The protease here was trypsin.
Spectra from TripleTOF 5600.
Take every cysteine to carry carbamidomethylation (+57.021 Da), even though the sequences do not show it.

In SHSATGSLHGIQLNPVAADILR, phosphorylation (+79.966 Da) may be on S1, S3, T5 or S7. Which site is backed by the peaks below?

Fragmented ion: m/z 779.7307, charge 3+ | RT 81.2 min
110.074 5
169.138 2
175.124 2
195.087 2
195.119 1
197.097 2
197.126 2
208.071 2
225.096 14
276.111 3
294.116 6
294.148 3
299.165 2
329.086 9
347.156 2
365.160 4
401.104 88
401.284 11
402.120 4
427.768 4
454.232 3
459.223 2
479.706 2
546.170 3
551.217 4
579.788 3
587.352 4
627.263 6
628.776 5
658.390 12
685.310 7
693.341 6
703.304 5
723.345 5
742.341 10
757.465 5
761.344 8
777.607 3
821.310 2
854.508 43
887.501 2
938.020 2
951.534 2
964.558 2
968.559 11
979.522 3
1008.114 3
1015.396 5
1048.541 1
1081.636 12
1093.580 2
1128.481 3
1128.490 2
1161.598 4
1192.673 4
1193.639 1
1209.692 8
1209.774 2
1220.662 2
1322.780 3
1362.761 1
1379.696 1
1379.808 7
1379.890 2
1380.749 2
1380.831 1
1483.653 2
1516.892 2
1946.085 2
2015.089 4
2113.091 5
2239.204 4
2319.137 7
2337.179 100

The site is S3: SHS[Phospho]ATGSLHGIQLNPVAADILR. Modification at S3 explains b2 at 225.096 and y20 at 2113.091; modification at S1 does not. The signal assigned to y18(2+) at 938.020 and y19 at 1946.085 is compatible with S3 and not with T5. Evidence: y17(2+) at 887.501, y18(2+) at 938.020 and y19 at 1946.085. Fits S3. Does not fit S7.

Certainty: 0.98
Fragment matches: 110.074 (Imm-H), 195.087 (int. HG), 225.096 (b2), 294.116 (b3-H3PO4), 365.160 (b4-H3PO4), 401.284 (y3), 454.232 (int. PVAAD), 459.223 (b10-H3PO4(2+)), 546.170 (b5-H2O), 579.788 (b12-H3PO4(2+)), 587.352 (y5), 628.776 (b12(2+)), 658.390 (y6), 685.310 (b13(2+)), 693.341 (b14-H3PO4(2+)), 723.345 (b8-H3PO4), 742.341 (b14(2+)), 757.465 (y7), 821.310 (b8), 854.508 (y8), 887.501 (y17(2+)), 938.020 (y18(2+)), 951.534 (y9-NH3), 964.558 (y19-H2O(2+)), 968.559 (y9), 1015.396 (b10), 1048.541 (y20-NH3(2+)), 1081.636 (y10), 1128.481 (b11), 1192.673 (y11-NH3), 1209.692 (y11), 1322.780 (y12), 1362.761 (y13-NH3), 1379.808 (y13), 1483.653 (b14), 1946.085 (y19), 2015.089 (y20-H3PO4), 2113.091 (y20), 2337.179 (parent)